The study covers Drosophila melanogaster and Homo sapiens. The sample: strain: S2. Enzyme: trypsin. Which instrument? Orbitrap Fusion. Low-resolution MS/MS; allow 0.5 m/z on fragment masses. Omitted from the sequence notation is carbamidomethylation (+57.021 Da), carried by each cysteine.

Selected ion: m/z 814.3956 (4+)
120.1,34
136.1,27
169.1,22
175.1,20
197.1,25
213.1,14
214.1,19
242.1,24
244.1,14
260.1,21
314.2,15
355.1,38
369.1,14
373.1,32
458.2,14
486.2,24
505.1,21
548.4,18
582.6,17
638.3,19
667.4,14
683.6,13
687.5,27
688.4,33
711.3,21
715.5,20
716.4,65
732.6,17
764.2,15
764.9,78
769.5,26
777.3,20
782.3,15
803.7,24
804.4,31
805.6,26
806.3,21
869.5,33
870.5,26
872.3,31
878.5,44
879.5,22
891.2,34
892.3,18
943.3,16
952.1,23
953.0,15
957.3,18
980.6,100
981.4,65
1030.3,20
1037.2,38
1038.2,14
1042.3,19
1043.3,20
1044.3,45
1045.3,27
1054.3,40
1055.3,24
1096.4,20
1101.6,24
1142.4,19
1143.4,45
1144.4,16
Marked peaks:
  175.1 y1+
  548.4 y4+
  777.3 y6+
  891.2 y7+
  1054.3 y8+
  169.1 b2+
  260.1 b5++
  638.3 b12++
  769.5 b14++
  878.5 b16++
  952.1 b17++
  980.6 b18++
  1037.2 b19++
  869.5 b16-H2O++
  120.1 Imm-F
  136.1 Imm-Y
  892.3 y7+ M+1
What it could be:
  APRPPPPPAQHEVYSMFGIQYNNDEMIR: 0.99
Chemical formula: C145H216N40O42S2
Monoisotopic mass: 3253.5437 Da
Matched intensity: 31%
Bonds covered: 13 of 27
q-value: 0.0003
Source protein: Mediator of RNA polymerase II transcription subunit 7 (MED7, Q9GYV9)
Protein's organism: Drosophila melanogaster
Residues the ladder does not order: A1-P2, R3-P5, P6-E12, V13-Y14, S15-M16, N23-D24, E25-I27